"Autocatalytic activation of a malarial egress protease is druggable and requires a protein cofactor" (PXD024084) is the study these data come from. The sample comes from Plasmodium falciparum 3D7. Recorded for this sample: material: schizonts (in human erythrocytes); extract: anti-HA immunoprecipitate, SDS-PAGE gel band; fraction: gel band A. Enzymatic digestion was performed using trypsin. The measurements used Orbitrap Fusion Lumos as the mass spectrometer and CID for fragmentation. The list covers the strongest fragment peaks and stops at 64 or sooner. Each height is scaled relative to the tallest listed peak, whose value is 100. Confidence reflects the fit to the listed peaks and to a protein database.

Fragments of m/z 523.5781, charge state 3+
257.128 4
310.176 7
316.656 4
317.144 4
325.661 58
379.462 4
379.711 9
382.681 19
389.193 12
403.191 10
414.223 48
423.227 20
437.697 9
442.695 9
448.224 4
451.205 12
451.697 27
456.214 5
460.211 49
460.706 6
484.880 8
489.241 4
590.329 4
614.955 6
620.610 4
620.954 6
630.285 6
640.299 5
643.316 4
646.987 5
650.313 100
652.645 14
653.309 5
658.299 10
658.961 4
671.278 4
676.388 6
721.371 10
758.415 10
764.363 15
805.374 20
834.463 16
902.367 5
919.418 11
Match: VKAQ(deam)DDFNPNEYK
Match probability: 75%
Not ruled out: other, 25%
Precursor neutral mass: 1567.712 Da
Annotated peaks: 310.18 = y2, 316.66 = y5-H2O²⁺, 317.14 = y5-NH3²⁺, 325.66 = y5²⁺, 382.68 = y6²⁺, 403.19 = b7²⁺, 451.21 = b8-H2O²⁺, 451.70 = b8-NH3²⁺, 456.21 = y7²⁺, 460.21 = b8²⁺, 630.29 = b11²⁺, 640.30 = b6-H2O, 650.31 = y5, 658.30 = b6, 671.28 = y11²⁺, 764.36 = y6, 805.37 = b7, 919.42 = b8